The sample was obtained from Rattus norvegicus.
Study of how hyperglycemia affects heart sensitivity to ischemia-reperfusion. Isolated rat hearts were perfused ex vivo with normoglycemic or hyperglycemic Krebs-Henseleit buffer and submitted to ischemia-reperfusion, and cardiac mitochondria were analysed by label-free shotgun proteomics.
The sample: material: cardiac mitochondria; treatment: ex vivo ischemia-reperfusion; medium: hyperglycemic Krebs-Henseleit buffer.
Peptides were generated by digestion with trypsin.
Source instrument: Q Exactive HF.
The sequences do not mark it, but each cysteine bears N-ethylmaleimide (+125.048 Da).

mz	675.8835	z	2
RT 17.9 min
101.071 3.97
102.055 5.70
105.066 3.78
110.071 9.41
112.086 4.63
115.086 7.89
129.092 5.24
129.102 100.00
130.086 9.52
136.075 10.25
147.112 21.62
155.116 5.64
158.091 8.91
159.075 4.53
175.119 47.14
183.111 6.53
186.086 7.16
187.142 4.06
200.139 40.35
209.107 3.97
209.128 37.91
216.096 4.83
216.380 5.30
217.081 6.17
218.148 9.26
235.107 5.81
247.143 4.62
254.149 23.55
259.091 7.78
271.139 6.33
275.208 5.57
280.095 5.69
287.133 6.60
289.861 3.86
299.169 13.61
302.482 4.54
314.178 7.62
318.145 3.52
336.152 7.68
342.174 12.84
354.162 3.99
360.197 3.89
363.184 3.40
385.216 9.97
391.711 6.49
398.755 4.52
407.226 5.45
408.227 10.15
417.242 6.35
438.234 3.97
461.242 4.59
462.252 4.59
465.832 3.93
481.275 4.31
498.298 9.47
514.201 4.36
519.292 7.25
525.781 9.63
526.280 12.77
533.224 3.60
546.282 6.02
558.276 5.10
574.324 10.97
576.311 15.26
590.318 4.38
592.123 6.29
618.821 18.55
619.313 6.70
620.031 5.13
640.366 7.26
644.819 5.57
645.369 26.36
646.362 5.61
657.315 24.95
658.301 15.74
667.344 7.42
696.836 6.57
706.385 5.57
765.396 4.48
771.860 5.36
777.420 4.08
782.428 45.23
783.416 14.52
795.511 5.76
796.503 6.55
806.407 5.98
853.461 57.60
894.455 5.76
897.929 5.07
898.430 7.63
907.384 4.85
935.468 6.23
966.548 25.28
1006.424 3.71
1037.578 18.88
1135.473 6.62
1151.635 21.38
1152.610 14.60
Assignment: AKNALAHALQSAR, probability 99%
Modifications: none | Chemical formula: C57H99N21O17 | Calculated monoisotopic mass: 1349.7528 Da | Precursor error: -0.2 ppm | Explained intensity: 41% | Cleavages seen: 10 of 12 | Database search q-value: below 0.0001 | Neutral mass: 1349.752 Da | Residues whose order the peaks leave open: Q10-A12
Explained peaks:
101.071: Q immonium
110.071: H immonium
112.086: R-NH3 immonium
158.091: y1-NH3
175.119: y1
183.111: b2-NH3
200.139: b2
287.133: int. QSA
299.169: int. NAL
314.178: b3
385.216: b4
391.711: y7^2+
461.242: y4
481.275: b5-NH3
498.298: b5
519.292: y10^2+
574.324: y5
576.311: y11^2+
640.366: y12^2+
645.369: y6
706.385: b7
765.396: y7-NH3
777.420: b8
782.428: y7
853.461: y8
966.548: y9
1037.578: y10
1151.635: y11